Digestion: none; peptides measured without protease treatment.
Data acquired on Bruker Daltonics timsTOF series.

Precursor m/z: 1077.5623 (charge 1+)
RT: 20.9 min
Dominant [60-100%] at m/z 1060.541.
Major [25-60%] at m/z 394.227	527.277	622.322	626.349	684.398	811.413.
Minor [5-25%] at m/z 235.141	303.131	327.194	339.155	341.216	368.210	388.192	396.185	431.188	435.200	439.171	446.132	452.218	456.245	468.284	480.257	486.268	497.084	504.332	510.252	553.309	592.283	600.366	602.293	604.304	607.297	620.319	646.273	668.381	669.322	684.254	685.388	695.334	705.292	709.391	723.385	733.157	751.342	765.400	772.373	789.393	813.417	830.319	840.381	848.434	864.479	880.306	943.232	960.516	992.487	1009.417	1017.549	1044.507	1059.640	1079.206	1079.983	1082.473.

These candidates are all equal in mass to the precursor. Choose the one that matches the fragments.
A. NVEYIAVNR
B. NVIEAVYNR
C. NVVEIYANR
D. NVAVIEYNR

B fits best. b and y ions matched in the spectrum: 2 for A, 8 for B, 3 for C and 4 for D.

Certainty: secure, 99%
Fragment assignments: 1060.541: parent-17, 622.322: y_5, 527.277: b_5, 626.349: b_6, 864.479: y_7, 456.245: b_4, 327.194: b_3, 789.393: b_7, 452.218: y_3, 751.342: y_6, 510.252: b_5-17, 772.373: b_7-17